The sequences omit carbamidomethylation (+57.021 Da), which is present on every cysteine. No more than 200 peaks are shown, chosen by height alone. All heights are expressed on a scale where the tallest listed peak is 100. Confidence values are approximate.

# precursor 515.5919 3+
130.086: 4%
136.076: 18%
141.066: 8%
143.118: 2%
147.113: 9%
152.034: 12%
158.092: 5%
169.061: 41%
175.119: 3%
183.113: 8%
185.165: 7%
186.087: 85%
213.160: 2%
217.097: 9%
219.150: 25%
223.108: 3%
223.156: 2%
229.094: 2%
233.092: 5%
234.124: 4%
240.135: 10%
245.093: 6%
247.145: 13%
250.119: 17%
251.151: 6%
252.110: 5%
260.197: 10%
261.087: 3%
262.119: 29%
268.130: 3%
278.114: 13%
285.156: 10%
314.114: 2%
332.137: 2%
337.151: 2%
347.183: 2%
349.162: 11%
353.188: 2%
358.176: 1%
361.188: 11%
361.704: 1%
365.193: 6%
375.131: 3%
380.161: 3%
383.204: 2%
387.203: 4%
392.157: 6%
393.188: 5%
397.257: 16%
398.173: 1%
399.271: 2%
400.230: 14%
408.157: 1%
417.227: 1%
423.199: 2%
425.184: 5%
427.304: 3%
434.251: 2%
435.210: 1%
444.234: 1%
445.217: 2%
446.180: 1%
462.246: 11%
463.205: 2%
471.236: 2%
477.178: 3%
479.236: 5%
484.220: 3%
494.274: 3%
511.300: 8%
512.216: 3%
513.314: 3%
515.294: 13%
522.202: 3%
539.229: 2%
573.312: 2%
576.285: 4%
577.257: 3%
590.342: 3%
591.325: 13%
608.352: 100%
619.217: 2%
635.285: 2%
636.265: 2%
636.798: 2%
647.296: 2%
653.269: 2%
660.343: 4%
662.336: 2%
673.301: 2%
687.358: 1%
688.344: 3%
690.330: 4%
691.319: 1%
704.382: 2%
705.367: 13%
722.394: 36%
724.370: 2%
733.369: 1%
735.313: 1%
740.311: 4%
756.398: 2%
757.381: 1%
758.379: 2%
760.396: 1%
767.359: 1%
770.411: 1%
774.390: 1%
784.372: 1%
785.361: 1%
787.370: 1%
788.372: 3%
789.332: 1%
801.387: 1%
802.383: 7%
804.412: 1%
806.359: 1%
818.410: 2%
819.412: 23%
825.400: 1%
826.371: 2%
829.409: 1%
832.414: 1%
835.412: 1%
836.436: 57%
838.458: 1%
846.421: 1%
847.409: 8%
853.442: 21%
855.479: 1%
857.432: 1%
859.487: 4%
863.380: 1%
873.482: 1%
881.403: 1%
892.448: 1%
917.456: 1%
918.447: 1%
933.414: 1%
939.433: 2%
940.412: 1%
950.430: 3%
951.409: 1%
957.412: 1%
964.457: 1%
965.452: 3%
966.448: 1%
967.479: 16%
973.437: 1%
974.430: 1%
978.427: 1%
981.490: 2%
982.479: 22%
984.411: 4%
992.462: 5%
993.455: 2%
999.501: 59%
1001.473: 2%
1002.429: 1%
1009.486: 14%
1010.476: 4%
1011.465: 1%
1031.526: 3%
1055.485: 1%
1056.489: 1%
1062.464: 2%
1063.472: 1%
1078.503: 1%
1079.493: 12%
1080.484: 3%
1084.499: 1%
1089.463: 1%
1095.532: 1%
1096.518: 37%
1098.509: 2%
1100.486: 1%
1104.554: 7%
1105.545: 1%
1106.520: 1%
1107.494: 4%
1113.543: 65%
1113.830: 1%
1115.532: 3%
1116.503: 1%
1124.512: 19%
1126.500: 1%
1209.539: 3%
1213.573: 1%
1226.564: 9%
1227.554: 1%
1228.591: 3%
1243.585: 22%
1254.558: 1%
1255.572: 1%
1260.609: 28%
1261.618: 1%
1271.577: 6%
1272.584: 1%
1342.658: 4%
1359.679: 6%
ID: GQVFNYNNPNHLK, 0.99
Mods: none
Theoretical neutral mass: 1543.7532 Da
Precursor mass error: +0.4 ppm
Share of listed intensity explained: 66%
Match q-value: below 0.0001
Neutral mass: 1543.754 Da
Residues the ladder does not order: G1-Q2
Identified fragments: 608.352 [y5+], 186.087 [b2+], 1113.543 [y9+], 999.501 [y8+], 836.436 [y7+], 169.061 [b2-NH3+], 1096.518 [y9-NH3+], 722.394 [y6+], 262.119 [int. FN], 1260.609 [y10+], 219.150 [int. VF-CO], 819.412 [y7-NH3+], 1243.585 [y10-NH3+], 982.479 [y8-NH3+], 136.076 [immonium Y], 250.119 [int. NY-CO], 397.257 [y3+], 591.325 [y5-NH3+], 705.367 [y6-NH3+], 247.145 [int. VF], 278.114 [int. NY], 349.162 [int. PNH], 462.246 [int. PNHL], 361.188 [int. VFN], 285.156 [b3+], 260.197 [y2+], 147.113 [y1+], 511.300 [y4+], 392.157 [int. NYN], 251.151 [int. HL], 1359.679 [y11+], 365.193 [int. NHL], 425.184 [int. FNY], 252.110 [int. NH], 158.092 [a2+], 130.086 [y1-NH3+], 1342.658 [y11-NH3+], 234.124 [int. FN-CO], 268.130 [b3-NH3+], 494.274 [y4-NH3+], 539.229 [int. FNYN], 229.094 [int. NN], 463.205 [int. NPNH], 223.156 [int. HL-CO], 353.188 [y6-NH3++], 361.704 [y6++], 691.319 [b6-H2O+], 1261.618 [y10+ M+1]
Likely co-fragmented peptide: IVNIHNPNEIPQR (3+), giving 175.119 [y1+], 213.160 [b2+], 400.230 [y3+], 513.314 [y4+], 756.398 [y6+], 1031.526 [b9+], 1104.554 [y9+]

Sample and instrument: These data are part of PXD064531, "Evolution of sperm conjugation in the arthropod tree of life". Sample conditions: organism: Cuerna striata; material: spermatostyles (pooled from several males); extract: SDS-PAGE gel slice, in-gel tryptic digest; fraction: gel slice 2. Proteolysis: trypsin. Instrument used: Orbitrap Fusion Lumos.